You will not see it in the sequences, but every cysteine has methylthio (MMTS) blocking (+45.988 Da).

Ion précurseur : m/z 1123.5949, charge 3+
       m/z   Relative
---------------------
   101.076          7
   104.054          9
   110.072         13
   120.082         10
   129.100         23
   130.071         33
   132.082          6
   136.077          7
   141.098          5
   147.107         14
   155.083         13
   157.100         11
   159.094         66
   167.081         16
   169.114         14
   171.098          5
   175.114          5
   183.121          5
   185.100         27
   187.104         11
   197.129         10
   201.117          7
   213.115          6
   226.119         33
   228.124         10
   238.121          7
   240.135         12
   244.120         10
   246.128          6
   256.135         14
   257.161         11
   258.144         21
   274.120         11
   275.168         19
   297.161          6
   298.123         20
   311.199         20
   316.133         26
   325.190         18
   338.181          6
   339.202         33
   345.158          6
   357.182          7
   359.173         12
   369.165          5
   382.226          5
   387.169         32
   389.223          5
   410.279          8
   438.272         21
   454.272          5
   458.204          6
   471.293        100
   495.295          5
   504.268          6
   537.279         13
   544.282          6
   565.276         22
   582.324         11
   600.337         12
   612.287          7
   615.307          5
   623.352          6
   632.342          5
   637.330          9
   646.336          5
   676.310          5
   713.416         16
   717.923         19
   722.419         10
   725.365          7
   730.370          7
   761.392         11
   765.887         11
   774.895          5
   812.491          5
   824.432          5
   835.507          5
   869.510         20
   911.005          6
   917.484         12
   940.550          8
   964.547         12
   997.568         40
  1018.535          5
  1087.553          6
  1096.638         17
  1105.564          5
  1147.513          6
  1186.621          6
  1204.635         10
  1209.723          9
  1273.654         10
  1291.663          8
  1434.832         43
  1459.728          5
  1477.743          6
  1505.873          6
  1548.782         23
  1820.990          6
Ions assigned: 471.293 = y4; 159.094 = Imm-W; 1434.832 = y15; 997.568 = y10; 226.119 = internal-APG; 339.202 = internal-PGAL; 387.169 = internal-APSM; 316.133 = internal-PSM; 1548.782 = b15; 565.276 = b5; 258.144 = y2-NH3; 438.272 = internal-PGALV; 869.510 = y8; 298.123 = internal-PSM-H2O; 275.168 = y2; 717.923 = y15 2+; 325.190 = internal-PVQ; 1096.638 = y11; 713.416 = y6; 110.072 = Imm-H; 155.083 = internal-PG; 537.279 = a5; 600.337 = y5; 917.484 = b9; 582.324 = y5-H2O; 274.120 = internal-SW; 761.392 = b7; 765.887 = b15-H2O 2+; 257.161 = y2-H2O; 1273.654 = b13-H2O; 1204.635 = b12; 197.129 = internal-PV; 104.054 = Imm-M; 637.330 = b13-H2O 2+; 1209.723 = y12; 1291.663 = b13; 940.550 = y9; 357.182 = b3; 730.370 = b14-H2O 2+; 1505.873 = y16; 911.005 = y19 2+; 1477.743 = b14; 1087.553 = b11-H2O; 345.158 = internal-SWA; 1186.621 = b24 2+; 1820.990 = y19; 544.282 = b11-H2O 2+; 646.336 = b13 2+; 774.895 = b15 2+; 495.295 = internal-PGALVG; 812.491 = y7; 1105.564 = b11; 454.272 = y4-NH3; 1018.535 = b10; 1459.728 = b14-H2O
Top candidate: IDQAHPVGVTSVSWAPSMAPGALVGAGVLEPVQK
Conf.: near certain
Modifications: none | Molecular formula: C151H242N40O45S | Calculated mass: 3367.7598 Da | Matched intensity: 68% | Precursor neutral mass: 3367.763 Da | Stretches of unproven order: I1-Q3, A4-H5, P6-V7, G8-V9, P16-M18, P20-A22, P31-V32, Q33-K34

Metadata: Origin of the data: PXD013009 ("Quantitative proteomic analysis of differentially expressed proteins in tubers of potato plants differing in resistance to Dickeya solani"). Species of origin: Solanum tuberosum. The peptides result from digestion with trypsin. Spectra were acquired on Q Exactive.